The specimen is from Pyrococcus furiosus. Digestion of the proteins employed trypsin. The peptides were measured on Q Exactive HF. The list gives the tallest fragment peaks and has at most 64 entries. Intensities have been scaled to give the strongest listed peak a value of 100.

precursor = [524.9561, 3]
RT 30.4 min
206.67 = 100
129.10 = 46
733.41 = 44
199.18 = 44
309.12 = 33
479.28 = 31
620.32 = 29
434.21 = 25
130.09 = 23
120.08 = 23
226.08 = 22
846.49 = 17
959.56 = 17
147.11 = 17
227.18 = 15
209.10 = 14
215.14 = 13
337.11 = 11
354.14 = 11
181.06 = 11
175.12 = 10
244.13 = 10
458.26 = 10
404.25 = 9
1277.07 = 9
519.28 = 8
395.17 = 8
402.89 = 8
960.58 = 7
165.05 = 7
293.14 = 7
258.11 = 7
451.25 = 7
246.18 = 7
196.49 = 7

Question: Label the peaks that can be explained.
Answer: y1-H2O (129.10); y1-NH3 (130.09); y1 (147.11); b2-H2O (226.08); int. GAE (258.11); b4-H2O (354.14); y3 (404.25); int. ITDK (458.26); y4 (519.28); y5 (620.32); y6 (733.41); y7 (846.49)

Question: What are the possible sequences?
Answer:
1) ENGAEIIIITDKEK (99%)

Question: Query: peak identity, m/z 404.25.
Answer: m/z 404.25 is y3: the last 3 residues (KEK), charge 1+.

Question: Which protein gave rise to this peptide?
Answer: DNA invertase (PF2023, Q8TZH1), residues 156 to 169 (shared; other genes: 1).

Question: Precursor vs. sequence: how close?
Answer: The calculated m/z equals 524.9542; accordingly, the error equals +3.7 ppm.